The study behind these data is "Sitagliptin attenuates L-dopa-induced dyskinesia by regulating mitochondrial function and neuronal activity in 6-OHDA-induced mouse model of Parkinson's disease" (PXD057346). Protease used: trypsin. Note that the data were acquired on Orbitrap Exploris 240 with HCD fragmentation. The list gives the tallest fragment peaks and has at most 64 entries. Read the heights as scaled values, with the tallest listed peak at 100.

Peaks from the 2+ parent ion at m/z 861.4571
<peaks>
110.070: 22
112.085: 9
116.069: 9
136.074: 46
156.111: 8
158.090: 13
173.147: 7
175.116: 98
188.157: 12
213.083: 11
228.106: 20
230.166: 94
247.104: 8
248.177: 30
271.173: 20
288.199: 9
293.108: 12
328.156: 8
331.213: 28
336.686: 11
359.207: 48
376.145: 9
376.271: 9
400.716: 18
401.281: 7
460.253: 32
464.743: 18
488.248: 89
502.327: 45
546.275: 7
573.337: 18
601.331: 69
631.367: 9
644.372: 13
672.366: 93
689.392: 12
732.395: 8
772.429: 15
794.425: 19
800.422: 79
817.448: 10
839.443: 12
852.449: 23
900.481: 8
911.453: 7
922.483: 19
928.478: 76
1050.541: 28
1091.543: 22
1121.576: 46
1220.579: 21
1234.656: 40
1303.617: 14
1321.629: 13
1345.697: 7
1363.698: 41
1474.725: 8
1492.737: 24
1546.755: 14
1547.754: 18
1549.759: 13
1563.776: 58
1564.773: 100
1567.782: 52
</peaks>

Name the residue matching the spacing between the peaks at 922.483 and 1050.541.
Here the gap is 128.058, a match for glutamine (Q) with its residue mass of 128.059.

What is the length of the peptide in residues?
It contains 12 residues.

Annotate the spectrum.
m/z 175.116: y1 +R
m/z 288.199: y2 +L
m/z 401.281: y3 +I
m/z 502.327: y4 +T
m/z 631.367: y5 +E
m/z 794.425: y6 +Y
m/z 922.483: y7 +Q
m/z 1050.541: y8 +Q
m/z 1121.576: y9 +A
m/z 1234.656: y10 +L
m/z 1363.698: y11 +E
m/z 359.207: b1 +[TMT6plex]-E
m/z 488.248: b2 +E
m/z 601.331: b3 +L
m/z 672.366: b4 +A
m/z 800.422: b5 +Q
m/z 928.478: b6 +Q
m/z 1091.543: b7 +Y
m/z 1220.579: b8 +E
m/z 1321.629: b9 +T
m/z 158.090: y1-NH3
m/z 271.173: y2-NH3
m/z 1345.697: y11-H2O
m/z 911.453: b6-NH3
m/z 1303.617: b9-H2O
m/z 331.213: a1
m/z 460.253: a2
m/z 573.337: a3
m/z 644.372: a4
m/z 772.429: a5
m/z 900.481: a6
m/z 852.449: prec-H2O^2
m/z 293.108: int(YE)
m/z 328.156: int(AQQ)
m/z 112.085: immonium R-NH3
m/z 136.074: immonium Y
m/z 230.166: cleaved tag

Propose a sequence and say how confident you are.
  [TMT6plex]-EELAQQYETILR 99%

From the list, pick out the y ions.
y1, y2, y3, y4, y5, y6, y7, y8, y9, y10 and y11.